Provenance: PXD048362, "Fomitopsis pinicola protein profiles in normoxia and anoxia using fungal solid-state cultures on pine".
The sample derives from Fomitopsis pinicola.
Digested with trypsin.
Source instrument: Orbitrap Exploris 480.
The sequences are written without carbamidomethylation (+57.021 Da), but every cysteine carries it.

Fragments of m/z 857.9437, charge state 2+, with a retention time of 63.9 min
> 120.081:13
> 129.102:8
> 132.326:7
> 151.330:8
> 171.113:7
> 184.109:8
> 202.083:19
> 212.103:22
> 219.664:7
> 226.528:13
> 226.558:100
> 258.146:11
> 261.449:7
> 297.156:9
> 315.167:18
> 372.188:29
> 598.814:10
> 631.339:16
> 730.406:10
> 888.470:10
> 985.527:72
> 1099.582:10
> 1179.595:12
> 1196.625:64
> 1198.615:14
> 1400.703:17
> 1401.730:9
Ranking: {"NSLGFPNPGTVENLQK": "very high, 99%"}
Calculated monoisotopic mass: 1713.8686 Da; Mass error: +2.5 ppm; Cleavages seen: 9 of 15; Protein match: Translocase of outer membrane 40 kDa subunit (FOMPIDRAFT_1021156, S8G7D9)
Peak identities: 120.081 (immonium F), 129.102 (y1-H2O), 171.113 (LG internal), 184.109 (PN-CO internal), 202.083 (b2), 212.103 (PN internal), 258.146 (y2-NH3), 297.156 (b3-H2O), 315.167 (b3), 372.188 (b4), 598.814 (y11^2), 631.339 (y5), 730.406 (y6), 888.470 (y8), 985.527 (y9), 1099.582 (y10), 1179.595 (y11-NH3), 1196.625 (y11), 1400.703 (y13)